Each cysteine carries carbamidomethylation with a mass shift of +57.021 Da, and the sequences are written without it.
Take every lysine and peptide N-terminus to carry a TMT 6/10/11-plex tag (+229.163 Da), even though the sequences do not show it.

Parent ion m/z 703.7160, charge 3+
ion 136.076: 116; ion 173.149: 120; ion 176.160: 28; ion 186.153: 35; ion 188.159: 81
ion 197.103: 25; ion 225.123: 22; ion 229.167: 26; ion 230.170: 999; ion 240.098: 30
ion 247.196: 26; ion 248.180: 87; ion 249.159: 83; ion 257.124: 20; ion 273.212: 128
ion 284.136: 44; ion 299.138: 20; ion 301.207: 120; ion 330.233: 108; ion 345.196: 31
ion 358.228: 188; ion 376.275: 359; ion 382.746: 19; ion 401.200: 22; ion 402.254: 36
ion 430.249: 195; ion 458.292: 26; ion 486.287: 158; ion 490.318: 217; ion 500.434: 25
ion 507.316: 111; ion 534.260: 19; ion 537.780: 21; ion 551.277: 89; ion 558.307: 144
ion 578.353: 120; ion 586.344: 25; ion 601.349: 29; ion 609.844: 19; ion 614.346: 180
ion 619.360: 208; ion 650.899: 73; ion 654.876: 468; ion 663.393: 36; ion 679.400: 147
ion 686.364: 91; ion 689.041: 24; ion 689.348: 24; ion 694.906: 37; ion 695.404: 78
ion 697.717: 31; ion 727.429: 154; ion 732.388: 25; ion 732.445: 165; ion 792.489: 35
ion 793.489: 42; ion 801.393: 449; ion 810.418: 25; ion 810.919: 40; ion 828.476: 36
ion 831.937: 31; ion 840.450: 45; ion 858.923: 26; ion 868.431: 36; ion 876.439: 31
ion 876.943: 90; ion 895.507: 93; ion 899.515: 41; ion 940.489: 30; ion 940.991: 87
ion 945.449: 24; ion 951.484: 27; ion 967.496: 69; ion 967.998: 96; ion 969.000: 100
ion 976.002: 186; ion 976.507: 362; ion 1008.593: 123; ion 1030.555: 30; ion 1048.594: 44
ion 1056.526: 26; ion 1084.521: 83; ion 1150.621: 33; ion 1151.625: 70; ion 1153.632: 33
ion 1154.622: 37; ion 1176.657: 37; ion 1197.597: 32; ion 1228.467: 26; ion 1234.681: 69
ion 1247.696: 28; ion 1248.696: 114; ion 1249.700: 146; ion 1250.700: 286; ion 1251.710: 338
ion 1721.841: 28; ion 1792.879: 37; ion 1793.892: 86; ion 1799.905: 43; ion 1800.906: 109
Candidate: AEQQDSGRLYLENK (prob. 0.99)
Mods: only the fixed ones | Molecular formula: C85[13C]8H151N23[15N]2O30 | Calculated monoisotopic mass: 2108.1268 Da | Bonds covered: 12 of 13 | From protein: Cell cycle and apoptosis regulator protein 2 (CCAR2, Q8N163) | Residues: 819-832 | Protein's organism: Homo sapiens | Order taken from the database: S6-G7
Peak assignments: 376.275 (y(1) +K), 490.318 (y(2) +N), 619.360 (y(3) +E), 732.445 (y(4) +L), 895.507 (y(5) +Y), 1008.593 (y(6) +L), 654.876 (y(9)++ +SGR), 840.450 (y(12)++ +QQD), 301.207 (b(1) +A), 430.249 (b(2) +E), 558.307 (b(3) +Q), 686.364 (b(4) +Q), 801.393 (b(5) +D), 945.449 (b(7) +SG), 551.277 (b(8)++ +R), 689.348 (b(10)++ +LY), 810.418 (b(12)++ +LE), 601.349 (y(3)-H2O), 831.937 (y(12)-NH3++), 1084.521 (b(8)-NH3), 1197.597 (b(9)-NH3), 858.923 (b(13)-NH3++), 273.212 (a(1)), 402.254 (a(2)), 697.717 (precursor-H2O+++), 136.076 (immonium Y), 230.170 (tag ion), 810.919 (b(12)++ isotope)

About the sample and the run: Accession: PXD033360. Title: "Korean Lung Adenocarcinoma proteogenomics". The specimen is from Homo sapiens. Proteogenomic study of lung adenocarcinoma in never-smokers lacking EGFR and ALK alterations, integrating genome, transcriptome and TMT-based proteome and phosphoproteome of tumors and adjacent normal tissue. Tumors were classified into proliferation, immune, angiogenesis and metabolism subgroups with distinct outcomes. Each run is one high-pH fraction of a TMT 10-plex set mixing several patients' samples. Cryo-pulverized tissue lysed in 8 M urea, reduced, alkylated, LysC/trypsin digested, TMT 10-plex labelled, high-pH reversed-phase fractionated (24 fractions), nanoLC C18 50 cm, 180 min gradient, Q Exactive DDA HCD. Recorded for this sample: material: lung tissue; clinical group: never-smoker lung adenocarcinoma without EGFR or ALK alteration; extract: tryptic peptides, high-pH reversed-phase fraction, global proteome; fraction: 4. enzyme=trypsin. Instrument: Q Exactive (fragmentation by HCD).